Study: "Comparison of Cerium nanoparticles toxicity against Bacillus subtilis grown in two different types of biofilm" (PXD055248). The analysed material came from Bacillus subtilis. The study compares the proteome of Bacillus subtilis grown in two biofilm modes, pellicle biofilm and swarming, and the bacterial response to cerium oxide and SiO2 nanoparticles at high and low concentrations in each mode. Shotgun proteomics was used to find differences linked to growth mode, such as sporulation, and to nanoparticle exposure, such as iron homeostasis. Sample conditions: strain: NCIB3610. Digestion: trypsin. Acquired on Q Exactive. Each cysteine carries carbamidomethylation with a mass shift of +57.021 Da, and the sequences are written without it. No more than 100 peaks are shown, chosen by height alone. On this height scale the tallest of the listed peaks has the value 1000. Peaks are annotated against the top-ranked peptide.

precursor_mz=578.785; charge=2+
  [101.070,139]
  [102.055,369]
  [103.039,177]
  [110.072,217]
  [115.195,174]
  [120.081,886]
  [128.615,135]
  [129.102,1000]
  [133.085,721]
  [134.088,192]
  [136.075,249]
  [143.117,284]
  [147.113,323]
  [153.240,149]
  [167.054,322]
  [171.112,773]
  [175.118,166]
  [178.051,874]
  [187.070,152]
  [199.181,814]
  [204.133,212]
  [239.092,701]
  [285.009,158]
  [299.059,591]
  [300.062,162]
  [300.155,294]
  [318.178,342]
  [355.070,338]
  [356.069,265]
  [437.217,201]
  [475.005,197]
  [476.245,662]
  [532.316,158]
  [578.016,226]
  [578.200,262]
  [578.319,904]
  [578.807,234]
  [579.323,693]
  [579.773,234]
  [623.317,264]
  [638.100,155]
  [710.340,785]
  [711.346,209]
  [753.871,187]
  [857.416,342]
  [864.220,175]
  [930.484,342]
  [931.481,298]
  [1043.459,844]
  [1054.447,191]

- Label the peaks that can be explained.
  147.11 [y1 +K] | 204.13 [y2 +G] | 318.18 [y3 +N] | 476.25 [y5 +SA] | 623.32 [y6 +F] | 710.34 [y7 +S] | 857.42 [y8 +F] | 1043.46 [y10 +GE] | 171.11 [b2 +IG] | 300.16 [b3 +E] | 129.10 [y1-H2O] | 143.12 [a2] | 102.06 [imm. E] | 120.08 [imm. F] | 711.35 [y7 M+1]

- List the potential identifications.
  IGEFSFSANGK 0.99